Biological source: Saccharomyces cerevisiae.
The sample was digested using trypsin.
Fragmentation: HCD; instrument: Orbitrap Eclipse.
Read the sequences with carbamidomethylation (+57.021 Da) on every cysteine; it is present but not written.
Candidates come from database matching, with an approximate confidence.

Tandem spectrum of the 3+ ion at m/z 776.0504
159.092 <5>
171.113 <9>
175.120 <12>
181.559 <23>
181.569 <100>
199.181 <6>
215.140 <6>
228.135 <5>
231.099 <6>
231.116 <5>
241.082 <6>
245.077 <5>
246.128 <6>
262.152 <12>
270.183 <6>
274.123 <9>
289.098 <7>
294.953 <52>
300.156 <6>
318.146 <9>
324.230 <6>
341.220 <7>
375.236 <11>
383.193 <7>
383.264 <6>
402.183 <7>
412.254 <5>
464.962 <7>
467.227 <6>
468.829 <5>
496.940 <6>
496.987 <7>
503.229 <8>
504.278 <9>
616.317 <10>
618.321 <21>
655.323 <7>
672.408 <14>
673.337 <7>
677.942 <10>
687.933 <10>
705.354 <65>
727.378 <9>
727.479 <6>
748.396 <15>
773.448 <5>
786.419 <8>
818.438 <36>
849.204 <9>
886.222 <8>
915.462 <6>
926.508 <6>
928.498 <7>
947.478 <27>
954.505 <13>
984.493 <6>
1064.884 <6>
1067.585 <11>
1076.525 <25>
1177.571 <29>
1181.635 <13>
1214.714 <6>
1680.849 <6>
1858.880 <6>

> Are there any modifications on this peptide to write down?
No, nothing to report.

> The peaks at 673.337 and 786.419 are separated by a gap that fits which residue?
Between the peaks lies a gap of 113.082, matching leucine or isoleucine (L/I), for which the residue mass is 113.084.

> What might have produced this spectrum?
1. LCQTLGLESFTEELSNELSR (0.99)

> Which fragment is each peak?
y(1) = 175.120, a(2) = 246.128, y(2) = 262.152, b(2) = 274.123, internal-GLE = 300.156, y(3) = 375.236, b(3) = 402.183, b(4) = 503.229, y(4) = 504.278, b(5) = 616.317, y(5) = 618.321, b(6)-H2O = 655.323, b(6) = 673.337, y(6) = 705.354, b(7) = 786.419, y(7) = 818.438, b(8) = 915.462, y(8) = 947.478, b(9)-H2O = 984.493, y(9) = 1076.525, y(10) = 1177.571

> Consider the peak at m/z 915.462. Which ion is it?
m/z 915.462 is assigned as b(8), that is, the first 8 residues (LCQTLGLE), charge 1+.